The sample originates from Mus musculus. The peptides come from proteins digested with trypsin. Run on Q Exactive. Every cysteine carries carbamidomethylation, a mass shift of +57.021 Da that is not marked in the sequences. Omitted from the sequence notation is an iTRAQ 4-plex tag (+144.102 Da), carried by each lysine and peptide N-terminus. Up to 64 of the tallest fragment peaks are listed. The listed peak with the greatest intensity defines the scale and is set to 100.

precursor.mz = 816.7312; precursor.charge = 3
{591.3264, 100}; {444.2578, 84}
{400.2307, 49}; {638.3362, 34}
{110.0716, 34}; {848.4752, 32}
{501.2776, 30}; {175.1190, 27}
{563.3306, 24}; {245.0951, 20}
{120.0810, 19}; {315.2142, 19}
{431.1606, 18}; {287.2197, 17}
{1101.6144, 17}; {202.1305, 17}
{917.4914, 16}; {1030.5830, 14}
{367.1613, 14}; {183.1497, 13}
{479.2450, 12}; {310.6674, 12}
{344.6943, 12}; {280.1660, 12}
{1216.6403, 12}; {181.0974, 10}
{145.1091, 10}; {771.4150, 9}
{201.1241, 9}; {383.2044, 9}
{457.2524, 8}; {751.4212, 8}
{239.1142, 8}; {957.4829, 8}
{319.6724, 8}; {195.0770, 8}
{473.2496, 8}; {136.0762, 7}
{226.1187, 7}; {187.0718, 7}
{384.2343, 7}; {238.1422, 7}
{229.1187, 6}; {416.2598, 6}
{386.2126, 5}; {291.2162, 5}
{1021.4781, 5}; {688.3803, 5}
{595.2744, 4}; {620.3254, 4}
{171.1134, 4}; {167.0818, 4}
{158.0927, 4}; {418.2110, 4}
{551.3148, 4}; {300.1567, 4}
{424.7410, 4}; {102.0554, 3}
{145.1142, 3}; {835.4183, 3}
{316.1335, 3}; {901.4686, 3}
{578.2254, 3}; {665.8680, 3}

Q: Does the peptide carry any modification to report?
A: Yes. On the peptide: oxidation on M6 and phosphorylation on S13.

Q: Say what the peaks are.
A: {"102.0554": "imm(E)", "110.0716": "imm(H)", "120.0810": "imm(F)", "145.1091": "whole tag", "158.0927": "y1-17", "175.1190": "y1", "187.0718": "AD internal", "201.1241": "DL-28 internal", "202.1305": "b1", "226.1187": "PQ internal", "229.1187": "DL internal", "239.1142": "HT internal", "245.0951": "PM[Oxidation] internal", "287.2197": "a2", "300.1567": "ADL internal", "310.6674": "y5-18^2", "315.2142": "b2", "316.1335": "PM[Oxidation]A internal", "319.6724": "y5^2", "383.2044": "y3-17", "400.2307": "y3", "416.2598": "a3", "424.7410": "y7^2", "431.1606": "PM[Oxidation]AD internal", "444.2578": "b3", "501.2776": "y4", "551.3148": "y10-98^2", "563.3306": "a4", "591.3264": "b4", "620.3254": "y5-18", "638.3362": "y5", "688.3803": "b5", "751.4212": "y6", "771.4150": "b6-64", "835.4183": "b6", "848.4752": "y7", "917.4914": "y8-98", "957.4829": "b8-64", "1021.4781": "b8", "1030.5830": "y9-98", "1101.6144": "y10-98", "1216.6403": "y11-98"}

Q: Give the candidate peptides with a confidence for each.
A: GIEFPM[Oxidation]ADLDALS[Phospho]PIHTPQR
Match confidence: confident, 99%

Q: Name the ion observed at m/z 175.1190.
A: m/z 175.1190: y1, the last residue (R), charge 1+.

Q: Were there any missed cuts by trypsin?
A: Count: 0.